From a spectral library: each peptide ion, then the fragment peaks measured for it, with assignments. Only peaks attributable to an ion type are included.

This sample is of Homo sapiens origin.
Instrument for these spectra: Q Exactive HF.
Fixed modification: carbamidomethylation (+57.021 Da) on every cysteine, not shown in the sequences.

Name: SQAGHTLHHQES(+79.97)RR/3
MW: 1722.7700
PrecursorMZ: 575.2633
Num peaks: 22
110.072 32 imm. H
112.087 12 imm. R-NH3
157.108 6 y1-H2O+
175.119 25 y1+
199.072 8 b2-NH3+
216.098 43 b2+
287.135 3 b3+
331.219 4 y2+
397.704 15 y6-H3PO4++
400.241 5 y3-H3PO4+
466.234 7 y7-H3PO4++
498.218 4 y3+
522.774 5 y8-H3PO4++
542.605 20 precursor-H3PO4+++
573.300 22 y9-H3PO4++
641.832 13 y10-H3PO4++
657.346 5 y5-H3PO4+
670.340 43 y11-H3PO4++
705.859 100 y12-H3PO4++
754.846 6 y12++
794.400 5 y6-H3PO4+
832.406 5 b8+
Conf.: very strong

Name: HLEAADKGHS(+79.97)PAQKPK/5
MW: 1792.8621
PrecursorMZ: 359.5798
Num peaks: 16
102.056 11 imm. E
110.072 49 imm. H
129.102 100 y1-H2O+
130.086 17 y1-NH3+
147.113 27 y1+
223.155 14 a2+
223.474 7 y6+++
226.118 8 b4++
226.155 12 y2-H2O+
244.165 28 y2+
251.150 48 b2+
362.182 24 b3-H2O+
380.194 21 b3+
451.230 20 b4+
530.309 8 y10-H3PO4++
571.359 9 y5+
Conf.: very strong

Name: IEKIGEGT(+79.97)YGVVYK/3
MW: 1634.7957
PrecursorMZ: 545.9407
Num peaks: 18
102.055 14 imm. E
129.102 100 y1-H2O+
130.087 13 y1-NH3+
136.076 47 imm. Y
147.113 29 y1+
215.139 23 a2+
243.134 10 b2+
256.166 8 internal-GVV
310.176 43 y2+
353.218 12 b3-H2O+
371.228 15 b3+
406.224 8 y7-H3PO4++
409.244 17 y3+
565.335 39 y5+
728.398 13 y6+
868.458 9 y8-H3PO4+
1054.518 14 y10-H3PO4+
1167.606 12 y11-H3PO4+
Conf.: very strong